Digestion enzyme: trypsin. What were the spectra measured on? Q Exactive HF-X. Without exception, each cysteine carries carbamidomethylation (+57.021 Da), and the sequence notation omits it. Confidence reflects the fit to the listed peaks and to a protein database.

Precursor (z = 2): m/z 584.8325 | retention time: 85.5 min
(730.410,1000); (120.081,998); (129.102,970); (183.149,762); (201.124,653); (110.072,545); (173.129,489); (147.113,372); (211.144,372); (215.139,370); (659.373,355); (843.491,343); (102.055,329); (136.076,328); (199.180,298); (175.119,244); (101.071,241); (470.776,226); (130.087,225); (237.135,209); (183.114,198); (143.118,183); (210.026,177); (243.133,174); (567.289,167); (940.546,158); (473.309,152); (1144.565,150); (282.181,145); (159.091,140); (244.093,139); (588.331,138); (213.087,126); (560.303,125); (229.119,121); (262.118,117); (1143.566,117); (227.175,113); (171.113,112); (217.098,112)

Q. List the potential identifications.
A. EVPLAADVNLK, probability 99%

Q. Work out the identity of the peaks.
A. 102.06 (a1) | 129.10 (y1-H2O) | 130.09 (y1-NH3) | 147.11 (y1) | 201.12 (a2) | 229.12 (b2) | 282.18 (PLA internal) | 470.78 (y9^2+) | 473.31 (y4) | 588.33 (y5) | 659.37 (y6) | 730.41 (y7) | 843.49 (y8) | 940.55 (y9)

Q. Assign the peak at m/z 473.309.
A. That's y4 at m/z 473.309, in other words the last 4 residues (VNLK), charge 1+.

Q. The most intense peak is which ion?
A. The ion observed at m/z 730.410 is y7. It represents the last 7 residues (AADVNLK), charge 1+.

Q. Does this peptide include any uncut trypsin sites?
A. No site was missed.

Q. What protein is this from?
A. Katanin p60 ATPase-containing subunit A1 (KATNA1, A0A9D4HPF1, Dreissena polymorpha), residues 405 to 415.